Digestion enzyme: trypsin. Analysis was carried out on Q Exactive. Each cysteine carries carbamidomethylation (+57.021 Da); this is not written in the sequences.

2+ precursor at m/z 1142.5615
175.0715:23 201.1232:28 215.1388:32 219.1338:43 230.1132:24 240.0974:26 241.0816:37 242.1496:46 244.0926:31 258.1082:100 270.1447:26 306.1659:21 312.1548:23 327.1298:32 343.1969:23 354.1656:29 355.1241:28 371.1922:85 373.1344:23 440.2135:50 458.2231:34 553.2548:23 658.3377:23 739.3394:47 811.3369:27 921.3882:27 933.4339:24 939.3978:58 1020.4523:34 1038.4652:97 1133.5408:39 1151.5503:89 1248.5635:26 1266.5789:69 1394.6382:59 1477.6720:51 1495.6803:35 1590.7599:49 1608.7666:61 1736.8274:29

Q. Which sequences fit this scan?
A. EENLGMHQVLDQTLQELSSL, secure, 99%

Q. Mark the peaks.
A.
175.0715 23 internal-SS
201.1232 28 y2-H2O
215.1388 32 internal-TL
219.1338 43 y2
230.1132 24 internal-QT
240.0974 26 internal-QE-H2O
241.0816 37 b2-H2O
242.1496 46 internal-LQ
244.0926 31 internal-EN
258.1082 100 internal-QE
270.1447 26 ?
306.1659 21 y3
312.1548 23 ?
327.1298 32 ?
343.1969 23 internal-QTL
354.1656 29 ?
355.1241 28 b3-H2O
371.1922 85 internal-LQE
373.1344 23 b3
440.2135 50 ?
458.2231 34 internal-LDQT
553.2548 23 ?
658.3377 23 y6-H2O
739.3394 47 b13-H2O²⁺
811.3369 27 b7
921.3882 27 b8-H2O
933.4339 24 b16²⁺
939.3978 58 b8
1020.4523 34 b9-H2O
1038.4652 97 b9
1133.5408 39 ?
1151.5503 89 b10
1248.5635 26 b11-H2O
1266.5789 69 b11
1394.6382 59 b12
1477.6720 51 b13-H2O
1495.6803 35 b13
1590.7599 49 b14-H2O
1608.7666 61 b14
1736.8274 29 b15

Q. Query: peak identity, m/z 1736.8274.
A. The ion b15 gives the peak at m/z 1736.8274; it corresponds to the first 15 residues (EENLGMHQVLDQTLQ), charge 1+.

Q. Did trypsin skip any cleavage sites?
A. There are none.

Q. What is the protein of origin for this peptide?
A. Tropomyosin 4 (TPM4, A0A8P4K731), residues 266 to 285.

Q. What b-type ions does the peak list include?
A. b3, b7, b8, b9, b10, b11, b12, b13, b14, b15 and b16.